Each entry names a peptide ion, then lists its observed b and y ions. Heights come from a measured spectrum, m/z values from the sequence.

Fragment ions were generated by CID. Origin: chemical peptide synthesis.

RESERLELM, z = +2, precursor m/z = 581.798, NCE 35
251.6164;0.01 "b4++"
263.1424;0.22 "y2"
286.1510;0.08 "b2"
329.6670;0.19 "b5++"
373.1830;0.10 "b3"
386.2090;0.10 "b6++"
392.1850;0.05 "y3"
395.7100;0.02 "y6++"
439.2260;0.01 "y7++"
450.7303;1.00 "b7++"
502.2256;0.20 "b4"
503.7473;0.06 "y8++"
505.2690;0.02 "y4"
507.2724;0.62 "b8++"
658.3267;0.03 "b5"
661.3702;0.23 "y5"
771.4108;0.05 "b6"
790.4128;0.03 "y6"
877.4448;0.17 "y7"
900.4534;0.09 "b7"
1006.4874;0.15 "y8"
1013.5374;0.04 "b8"

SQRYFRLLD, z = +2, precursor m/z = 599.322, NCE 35
216.0979;0.02 "b2"
247.1288;0.03 "y2"
341.6690;0.01 "b5++"
372.1990;0.07 "b3"
413.7265;0.09 "y6++"
419.7196;0.39 "b6++"
476.2616;0.31 "b7++"
491.7771;0.06 "y7++"
516.3140;0.05 "y4"
532.8036;1.00 "b8++"
535.2623;0.05 "b4"
555.8063;0.07 "y8++"
663.3824;0.08 "y5"
682.3307;0.05 "b5"
826.4457;0.20 "y6"
951.5159;0.03 "b7"
982.5469;0.01 "y7"

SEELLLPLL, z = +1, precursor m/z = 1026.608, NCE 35
342.2387;0.04 "y3"
346.1245;0.02 "b3"
455.3228;0.09 "y4"
459.2086;0.05 "b4"
568.4069;0.02 "y5"
572.2926;0.20 "b5"
681.4909;0.01 "y6"
685.3767;1.00 "b6"
782.4294;0.18 "b7"
810.5335;0.01 "y7"
895.5135;0.82 "b8"

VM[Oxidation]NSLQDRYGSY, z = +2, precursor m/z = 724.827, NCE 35
247.1111;0.20 "b2"
269.1132;0.16 "y2"
326.1347;0.12 "y3"
361.1540;0.10 "b3"
380.6667;0.04 "y6++"
444.6960;0.24 "y7++"
448.1860;0.20 "b4"
480.7320;0.16 "b8++"
489.1980;0.24 "y4"
501.2380;0.02 "y8++"
544.7540;0.58 "y9++"
561.2701;0.34 "b5"
562.2637;0.20 "b9++"
590.7744;0.24 "b10++"
601.7755;0.10 "y10++"
634.2904;1.00 "b11++"
645.2991;0.50 "y5"
675.2932;0.24 "y11++"
689.3287;0.36 "b6"
760.3260;0.78 "y6"
804.3557;0.18 "b7"
888.3846;0.80 "y7"
960.4567;0.48 "b8"
1001.4687;0.36 "y8"
1088.5007;0.26 "y9"
1123.5200;0.48 "b9"
1180.5415;0.30 "b10"
1202.5437;0.86 "y10"
1267.5736;0.04 "b11"